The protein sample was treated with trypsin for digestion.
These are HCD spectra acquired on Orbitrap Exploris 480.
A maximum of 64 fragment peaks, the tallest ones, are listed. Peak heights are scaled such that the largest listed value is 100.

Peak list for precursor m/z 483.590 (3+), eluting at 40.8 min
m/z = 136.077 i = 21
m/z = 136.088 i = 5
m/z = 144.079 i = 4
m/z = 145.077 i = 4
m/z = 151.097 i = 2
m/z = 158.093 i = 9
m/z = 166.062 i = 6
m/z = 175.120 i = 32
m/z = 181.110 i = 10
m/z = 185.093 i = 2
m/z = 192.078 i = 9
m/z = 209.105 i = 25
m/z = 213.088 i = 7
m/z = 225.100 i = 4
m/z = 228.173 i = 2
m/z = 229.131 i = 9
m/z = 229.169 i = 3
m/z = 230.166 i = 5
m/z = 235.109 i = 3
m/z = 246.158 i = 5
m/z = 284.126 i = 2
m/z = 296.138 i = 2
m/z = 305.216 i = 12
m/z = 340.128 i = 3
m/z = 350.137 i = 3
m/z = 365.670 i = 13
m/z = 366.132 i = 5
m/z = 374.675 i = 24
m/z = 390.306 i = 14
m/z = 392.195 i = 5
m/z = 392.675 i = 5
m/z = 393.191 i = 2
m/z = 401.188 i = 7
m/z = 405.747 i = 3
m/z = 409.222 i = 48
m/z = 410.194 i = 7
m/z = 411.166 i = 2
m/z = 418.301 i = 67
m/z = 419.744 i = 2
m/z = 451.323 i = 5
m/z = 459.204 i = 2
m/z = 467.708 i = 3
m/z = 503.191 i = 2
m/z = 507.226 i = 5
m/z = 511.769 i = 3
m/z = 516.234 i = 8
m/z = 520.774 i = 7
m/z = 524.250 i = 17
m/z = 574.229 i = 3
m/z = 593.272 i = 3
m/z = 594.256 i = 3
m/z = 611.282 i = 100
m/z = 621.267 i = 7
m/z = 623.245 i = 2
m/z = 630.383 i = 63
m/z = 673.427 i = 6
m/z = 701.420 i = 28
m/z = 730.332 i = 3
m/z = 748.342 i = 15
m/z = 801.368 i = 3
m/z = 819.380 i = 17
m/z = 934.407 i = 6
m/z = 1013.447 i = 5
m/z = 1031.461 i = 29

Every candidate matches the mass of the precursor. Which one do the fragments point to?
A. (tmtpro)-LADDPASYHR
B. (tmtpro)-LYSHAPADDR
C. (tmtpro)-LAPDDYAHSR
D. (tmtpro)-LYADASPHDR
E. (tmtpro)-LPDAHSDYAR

Option E. The matched b and y ions number 4 for A, 4 for B, 7 for C, 6 for D and 18 for E.

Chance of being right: 99%
Matched peaks:
136.08 Imm-Y
158.09 y1-NH3
175.12 y1
181.11 internal AH-CO
185.09 internal PD-CO
209.11 internal AH
213.09 internal PD
225.10 internal HS
229.13 y2-NH3
235.11 internal YA
246.16 y2
284.13 internal PDA
296.14 internal AHS
305.22 whole tag
340.13 internal HSD
350.14 internal DYA
365.67 y6-H2O²⁺
366.13 internal SDY
374.68 y6²⁺
390.31 a1
392.20 y3-NH3
401.19 y7-H2O²⁺
409.22 y3
410.19 y7²⁺
411.17 internal DAHS
418.30 b1
419.74 b5²⁺
467.71 y8²⁺
503.19 internal HSDY
507.23 y4-NH3
511.77 b7-H2O²⁺
516.23 y9²⁺
520.77 b7²⁺
524.25 y4
593.27 y5-H2O
594.26 y5-NH3
611.28 y5
623.25 internal PDAHSD
630.38 b3
673.43 a4
701.42 b4
730.33 y6-H2O
748.34 y6
801.37 y7-H2O
819.38 y7
934.41 y8
1013.45 y9-H2O
1031.46 y9